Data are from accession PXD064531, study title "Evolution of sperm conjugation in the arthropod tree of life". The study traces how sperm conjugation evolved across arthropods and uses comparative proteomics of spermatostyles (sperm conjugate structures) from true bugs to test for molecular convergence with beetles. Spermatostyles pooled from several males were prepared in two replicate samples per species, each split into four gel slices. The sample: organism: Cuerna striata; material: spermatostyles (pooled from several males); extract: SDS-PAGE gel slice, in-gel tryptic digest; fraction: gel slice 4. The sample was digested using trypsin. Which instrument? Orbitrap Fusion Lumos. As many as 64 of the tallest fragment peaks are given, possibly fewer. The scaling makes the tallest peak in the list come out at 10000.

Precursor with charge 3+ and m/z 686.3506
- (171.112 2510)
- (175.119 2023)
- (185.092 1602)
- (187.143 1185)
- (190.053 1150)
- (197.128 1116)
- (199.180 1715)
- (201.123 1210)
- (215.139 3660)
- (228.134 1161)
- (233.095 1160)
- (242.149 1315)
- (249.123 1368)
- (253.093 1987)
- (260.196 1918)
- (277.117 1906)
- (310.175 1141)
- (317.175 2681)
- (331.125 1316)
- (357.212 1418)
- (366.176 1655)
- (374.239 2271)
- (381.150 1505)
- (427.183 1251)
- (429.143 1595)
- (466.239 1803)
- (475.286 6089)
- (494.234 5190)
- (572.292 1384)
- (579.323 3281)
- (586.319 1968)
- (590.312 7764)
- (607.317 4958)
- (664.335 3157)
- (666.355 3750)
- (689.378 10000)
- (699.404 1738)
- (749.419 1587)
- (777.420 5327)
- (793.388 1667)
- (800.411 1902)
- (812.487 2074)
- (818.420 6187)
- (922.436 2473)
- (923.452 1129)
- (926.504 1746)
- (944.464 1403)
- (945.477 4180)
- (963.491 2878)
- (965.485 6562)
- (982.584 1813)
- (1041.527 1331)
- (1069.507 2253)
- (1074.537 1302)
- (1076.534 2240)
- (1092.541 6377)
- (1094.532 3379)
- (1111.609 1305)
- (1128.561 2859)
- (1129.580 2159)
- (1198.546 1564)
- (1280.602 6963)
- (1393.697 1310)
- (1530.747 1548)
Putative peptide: GILQDHIWEFEVDTNLK
Confidence: 0.99
Elemental formula: C94H141N23O29; Theoretical neutral mass: 2056.0266 Da; Intensity explained: 62%; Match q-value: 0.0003
Ion assignments:
260.196: y2
374.239: y3
475.286: y4
590.312: y5
689.378: y6
818.420: y7
965.485: y8
1094.532: y9
1280.602: y10
1393.697: y11
1530.747: y12
171.112: b2
664.335: b6
777.420: b7
963.491: b8
1092.541: b9
357.212: y3-NH3
572.292: y5-H2O
800.411: y7-H2O
1076.534: y9-H2O
945.477: b8-H2O
1074.537: b9-H2O
228.134: internal NL
242.149: internal LQ
249.123: internal EF-CO
253.093: internal DH
277.117: internal EF
331.125: internal DTN
366.176: internal DHI
381.150: internal QDH
494.234: internal LQDH